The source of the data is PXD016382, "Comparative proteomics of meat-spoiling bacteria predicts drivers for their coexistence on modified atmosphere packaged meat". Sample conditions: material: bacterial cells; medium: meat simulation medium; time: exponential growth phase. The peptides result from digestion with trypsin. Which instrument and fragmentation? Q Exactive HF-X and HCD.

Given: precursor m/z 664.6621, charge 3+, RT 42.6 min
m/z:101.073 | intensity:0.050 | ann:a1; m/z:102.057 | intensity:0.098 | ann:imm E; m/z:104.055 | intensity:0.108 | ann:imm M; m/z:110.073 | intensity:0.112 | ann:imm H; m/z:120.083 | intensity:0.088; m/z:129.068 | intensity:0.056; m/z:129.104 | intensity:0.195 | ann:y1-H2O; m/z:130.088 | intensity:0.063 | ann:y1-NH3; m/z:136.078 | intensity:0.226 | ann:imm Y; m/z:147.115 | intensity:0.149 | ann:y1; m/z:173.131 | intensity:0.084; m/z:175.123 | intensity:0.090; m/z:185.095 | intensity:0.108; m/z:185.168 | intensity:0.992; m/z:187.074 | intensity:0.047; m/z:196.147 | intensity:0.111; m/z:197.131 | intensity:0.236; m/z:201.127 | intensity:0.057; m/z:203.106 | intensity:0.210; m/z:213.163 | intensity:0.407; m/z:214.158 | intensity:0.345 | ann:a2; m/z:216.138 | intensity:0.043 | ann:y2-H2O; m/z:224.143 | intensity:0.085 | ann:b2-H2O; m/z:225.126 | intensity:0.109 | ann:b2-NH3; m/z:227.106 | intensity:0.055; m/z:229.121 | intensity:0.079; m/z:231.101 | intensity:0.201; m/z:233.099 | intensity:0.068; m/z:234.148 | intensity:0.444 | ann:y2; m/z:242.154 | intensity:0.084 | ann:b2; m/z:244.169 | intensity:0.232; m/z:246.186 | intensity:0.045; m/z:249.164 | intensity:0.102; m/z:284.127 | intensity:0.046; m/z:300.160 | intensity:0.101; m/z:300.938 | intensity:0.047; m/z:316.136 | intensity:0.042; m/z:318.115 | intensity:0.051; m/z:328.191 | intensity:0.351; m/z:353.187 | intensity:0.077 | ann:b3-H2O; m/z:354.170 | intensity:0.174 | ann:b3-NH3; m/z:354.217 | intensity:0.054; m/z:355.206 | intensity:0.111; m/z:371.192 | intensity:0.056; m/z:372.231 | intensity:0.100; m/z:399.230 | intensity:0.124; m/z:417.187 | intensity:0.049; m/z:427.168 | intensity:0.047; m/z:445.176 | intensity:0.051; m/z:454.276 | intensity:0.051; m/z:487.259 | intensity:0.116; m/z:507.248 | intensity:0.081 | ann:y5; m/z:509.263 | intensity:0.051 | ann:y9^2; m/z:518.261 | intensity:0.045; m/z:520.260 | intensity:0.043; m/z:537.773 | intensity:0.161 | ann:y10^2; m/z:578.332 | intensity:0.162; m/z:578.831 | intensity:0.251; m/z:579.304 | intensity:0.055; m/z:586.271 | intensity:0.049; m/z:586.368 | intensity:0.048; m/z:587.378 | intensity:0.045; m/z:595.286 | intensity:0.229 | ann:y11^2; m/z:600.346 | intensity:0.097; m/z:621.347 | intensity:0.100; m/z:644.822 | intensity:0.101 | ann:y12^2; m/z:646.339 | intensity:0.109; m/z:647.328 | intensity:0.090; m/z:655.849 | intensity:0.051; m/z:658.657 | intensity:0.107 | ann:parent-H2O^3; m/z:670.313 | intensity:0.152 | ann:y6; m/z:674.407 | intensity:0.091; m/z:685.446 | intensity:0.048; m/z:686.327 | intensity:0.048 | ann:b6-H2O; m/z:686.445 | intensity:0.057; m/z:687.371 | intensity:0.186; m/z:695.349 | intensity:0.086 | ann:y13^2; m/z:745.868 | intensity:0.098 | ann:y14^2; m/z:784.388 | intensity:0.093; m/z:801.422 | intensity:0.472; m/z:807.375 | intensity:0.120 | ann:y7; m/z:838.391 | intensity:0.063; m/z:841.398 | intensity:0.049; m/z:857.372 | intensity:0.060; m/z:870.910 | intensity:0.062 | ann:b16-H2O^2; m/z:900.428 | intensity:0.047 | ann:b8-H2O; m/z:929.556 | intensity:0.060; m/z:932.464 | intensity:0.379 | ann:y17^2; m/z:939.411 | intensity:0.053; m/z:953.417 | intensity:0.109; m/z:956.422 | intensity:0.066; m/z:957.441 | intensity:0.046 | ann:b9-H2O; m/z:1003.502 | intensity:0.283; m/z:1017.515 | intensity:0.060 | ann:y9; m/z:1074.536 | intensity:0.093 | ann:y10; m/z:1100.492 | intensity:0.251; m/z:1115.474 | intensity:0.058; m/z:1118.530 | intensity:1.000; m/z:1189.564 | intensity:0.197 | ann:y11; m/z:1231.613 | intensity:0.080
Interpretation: QIEMTTVN(deam)GPIHYTGDSK
Confidence: high
Modifications: deamidation on N8 | Theoretical neutral mass: 1990.9306 Da | Precursor error: +17.0 ppm | Share of listed intensity explained: 34% | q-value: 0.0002 | Measured neutral mass: 1990.964 Da | Order taken from the database: E3-M4, P10-I11, T14-D16